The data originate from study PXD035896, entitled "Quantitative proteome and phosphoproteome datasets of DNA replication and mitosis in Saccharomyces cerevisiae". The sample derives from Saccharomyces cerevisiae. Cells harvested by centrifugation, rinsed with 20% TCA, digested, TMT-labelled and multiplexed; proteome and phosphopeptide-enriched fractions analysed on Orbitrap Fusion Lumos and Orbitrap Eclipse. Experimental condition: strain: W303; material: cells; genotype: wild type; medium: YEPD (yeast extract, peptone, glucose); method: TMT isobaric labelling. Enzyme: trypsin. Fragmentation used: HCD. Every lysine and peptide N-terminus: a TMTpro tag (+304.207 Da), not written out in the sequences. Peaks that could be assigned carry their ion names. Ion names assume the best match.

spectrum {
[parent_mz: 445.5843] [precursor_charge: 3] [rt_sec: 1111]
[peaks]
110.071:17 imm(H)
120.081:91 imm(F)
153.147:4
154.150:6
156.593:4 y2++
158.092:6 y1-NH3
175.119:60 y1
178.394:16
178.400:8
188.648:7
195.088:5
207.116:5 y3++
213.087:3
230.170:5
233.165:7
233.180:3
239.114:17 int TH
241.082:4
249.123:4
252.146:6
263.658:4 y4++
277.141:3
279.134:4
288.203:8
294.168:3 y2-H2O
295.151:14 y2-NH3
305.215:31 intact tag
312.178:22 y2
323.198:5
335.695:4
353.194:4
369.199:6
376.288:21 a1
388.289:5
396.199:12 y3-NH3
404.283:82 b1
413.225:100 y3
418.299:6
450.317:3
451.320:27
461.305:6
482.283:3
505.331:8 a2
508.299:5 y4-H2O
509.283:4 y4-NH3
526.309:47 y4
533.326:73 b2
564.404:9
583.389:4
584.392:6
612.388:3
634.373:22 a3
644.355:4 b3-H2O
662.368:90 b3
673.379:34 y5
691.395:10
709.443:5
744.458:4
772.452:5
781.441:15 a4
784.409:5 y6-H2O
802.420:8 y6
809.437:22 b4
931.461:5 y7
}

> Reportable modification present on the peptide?
Nope.

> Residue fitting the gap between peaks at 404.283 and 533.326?
They sit 129.043 apart, and that matches glutamate (E) (residue mass 129.043).

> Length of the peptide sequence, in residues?
It contains 8 residues.

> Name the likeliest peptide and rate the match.
VEEFITHR (0.99)

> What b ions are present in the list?
b1, b2, b3 and b4.